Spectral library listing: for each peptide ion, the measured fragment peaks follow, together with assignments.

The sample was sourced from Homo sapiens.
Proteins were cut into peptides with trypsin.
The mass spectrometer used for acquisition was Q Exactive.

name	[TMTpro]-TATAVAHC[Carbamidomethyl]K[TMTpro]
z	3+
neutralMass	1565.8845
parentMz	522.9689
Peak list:
m=388.287 i=8
m=406.262 i=8 [b1]
m=451.315 i=51 [y1]
m=477.297 i=8 [b2]
m=560.336 i=7 [b3-H2O]
m=578.351 i=14 [b3]
m=611.350 i=100 [y2]
m=649.383 i=90 [b4]
m=748.451 i=54 [b5]
m=819.490 i=83 [b6]
Match confidence: 0.99

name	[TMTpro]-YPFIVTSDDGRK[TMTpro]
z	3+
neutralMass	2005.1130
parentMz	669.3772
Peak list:
m=265.118 i=33
m=305.214 i=24 [intact tag]
m=314.099 i=28
m=358.213 i=12 [PFI internal]
m=388.287 i=14
m=405.110 i=9
m=425.149 i=10
m=440.283 i=40 [a1]
m=451.316 i=21 [y1]
m=459.369 i=17
m=468.278 i=100 [b1]
m=477.161 i=8
m=504.305 i=6
m=509.325 i=7
m=522.166 i=7
m=540.179 i=7
m=548.369 i=6
m=588.285 i=5
m=624.350 i=5
m=664.442 i=18 [y3]
m=712.399 i=39 [b3]
m=769.929 i=17 [y11^2]
m=779.469 i=9 [y4]
m=825.482 i=31 [b4]
m=925.501 i=43
m=1082.575 i=32 [y7]
m=1227.654 i=22 [b8]
m=1380.720 i=61
m=1383.728 i=45
Match confidence: 0.99